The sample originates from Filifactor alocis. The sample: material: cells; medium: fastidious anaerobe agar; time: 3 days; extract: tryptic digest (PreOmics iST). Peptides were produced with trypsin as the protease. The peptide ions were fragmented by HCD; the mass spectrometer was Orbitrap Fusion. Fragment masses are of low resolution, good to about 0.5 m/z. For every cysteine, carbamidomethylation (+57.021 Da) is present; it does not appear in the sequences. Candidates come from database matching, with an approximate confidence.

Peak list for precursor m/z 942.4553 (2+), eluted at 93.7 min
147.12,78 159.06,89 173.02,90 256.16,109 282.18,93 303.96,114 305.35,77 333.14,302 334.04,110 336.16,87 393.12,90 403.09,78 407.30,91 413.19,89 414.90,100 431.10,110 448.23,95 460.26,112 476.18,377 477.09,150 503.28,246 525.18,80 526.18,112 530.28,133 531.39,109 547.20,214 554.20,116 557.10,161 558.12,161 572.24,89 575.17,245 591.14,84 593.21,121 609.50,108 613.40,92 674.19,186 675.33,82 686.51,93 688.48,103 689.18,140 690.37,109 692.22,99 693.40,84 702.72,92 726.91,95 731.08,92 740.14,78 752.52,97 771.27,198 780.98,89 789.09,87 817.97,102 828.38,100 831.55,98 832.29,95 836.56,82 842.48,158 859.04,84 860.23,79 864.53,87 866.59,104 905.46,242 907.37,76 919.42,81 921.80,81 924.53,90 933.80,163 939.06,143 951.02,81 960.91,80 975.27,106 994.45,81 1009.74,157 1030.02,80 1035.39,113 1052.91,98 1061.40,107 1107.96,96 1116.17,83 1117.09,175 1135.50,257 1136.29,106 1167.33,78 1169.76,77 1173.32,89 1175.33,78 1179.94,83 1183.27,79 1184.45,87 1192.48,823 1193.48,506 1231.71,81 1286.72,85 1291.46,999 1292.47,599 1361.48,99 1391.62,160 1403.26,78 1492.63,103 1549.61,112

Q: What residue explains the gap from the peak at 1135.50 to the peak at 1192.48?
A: For a gap of 56.98, the match is glycine (G), with residue mass 57.02.

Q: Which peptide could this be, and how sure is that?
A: DGYGTVVGTESESVGIKW
ID confidence: very strong, 99%

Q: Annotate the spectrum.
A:
imm. W	159.06
b2+	173.02
y2+	333.14
b3+	336.16
b4+	393.12
b5-H2O+	476.18
b5-H2O+ isotope	477.09
y4+	503.28
b6-H2O+	575.17
b6+	593.21
b7-H2O+	674.19
b7-H2O+ isotope	675.33
b7+	692.22
b9-H2O+	832.29
y8+	905.46
y10+	1135.50
a12+	1167.33
y11+	1192.48
y11+ isotope	1193.48
y12+	1291.46
y12+ isotope	1292.47